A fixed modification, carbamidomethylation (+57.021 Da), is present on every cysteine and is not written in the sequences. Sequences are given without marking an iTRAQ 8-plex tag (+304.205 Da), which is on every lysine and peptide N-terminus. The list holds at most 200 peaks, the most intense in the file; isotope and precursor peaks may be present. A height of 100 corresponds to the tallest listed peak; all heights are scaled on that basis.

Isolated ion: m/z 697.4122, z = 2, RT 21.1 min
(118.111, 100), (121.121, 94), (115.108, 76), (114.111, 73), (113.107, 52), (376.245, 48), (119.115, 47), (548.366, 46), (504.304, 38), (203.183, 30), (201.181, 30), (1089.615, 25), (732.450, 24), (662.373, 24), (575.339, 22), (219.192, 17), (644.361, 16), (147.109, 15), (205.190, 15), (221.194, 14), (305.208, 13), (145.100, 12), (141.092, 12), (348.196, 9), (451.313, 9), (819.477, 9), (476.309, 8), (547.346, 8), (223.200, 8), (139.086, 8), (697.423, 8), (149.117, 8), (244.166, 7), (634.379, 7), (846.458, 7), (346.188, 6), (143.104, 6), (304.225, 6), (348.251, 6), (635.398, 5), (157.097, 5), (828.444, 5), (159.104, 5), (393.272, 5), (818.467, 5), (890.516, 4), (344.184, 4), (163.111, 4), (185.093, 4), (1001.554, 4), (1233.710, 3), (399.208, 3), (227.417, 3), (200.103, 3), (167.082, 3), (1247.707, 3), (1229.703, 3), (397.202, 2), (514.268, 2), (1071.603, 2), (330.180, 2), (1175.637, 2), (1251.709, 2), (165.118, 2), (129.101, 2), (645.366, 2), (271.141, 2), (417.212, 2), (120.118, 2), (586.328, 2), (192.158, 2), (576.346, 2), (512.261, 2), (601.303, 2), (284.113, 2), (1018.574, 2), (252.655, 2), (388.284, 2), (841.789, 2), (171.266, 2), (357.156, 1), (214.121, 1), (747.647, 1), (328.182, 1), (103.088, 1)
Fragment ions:
113.11,reporter
114.11,reporter
115.11,reporter
118.11,reporter
119.12,reporter
120.12,reporter
121.12,reporter
200.10,internal-QA
305.21,tag ion
348.25,a1+
376.25,b1+
451.31,y1+
476.31,a2+
504.30,b2+
547.35,a3+
548.37,y2+
575.34,b3+
576.35,b3+ isotope
634.38,a4+
635.40,y3+
644.36,b4-H2O+
645.37,b4-H2O+ isotope
662.37,b4+
732.45,y4+
819.48,y5+
828.44,b6-H2O+
846.46,b6+
890.52,y6+
1001.55,y7-NH3+
1018.57,y7+
Putative IDs:
* AQASPSPK, probability 99%
PTMs: only the fixed ones; Error: -6.3 ppm; Explained intensity: 69%; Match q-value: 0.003; From protein: ATP synthase subunit beta (ATP5F1B, A0A8C2SEU8); Organism: Capra hircus; Termini: one end was not made by the enzyme; Stretches of unproven order: none

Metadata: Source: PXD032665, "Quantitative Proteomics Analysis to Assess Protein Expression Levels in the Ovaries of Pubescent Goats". Taxon: Capra hircus. Sample details: strain: Anhui white goat; material: ovary; itraq mix: prepubertal and pubertal ovaries. The peptides come from proteins digested with trypsin. Measured on Q Exactive HF.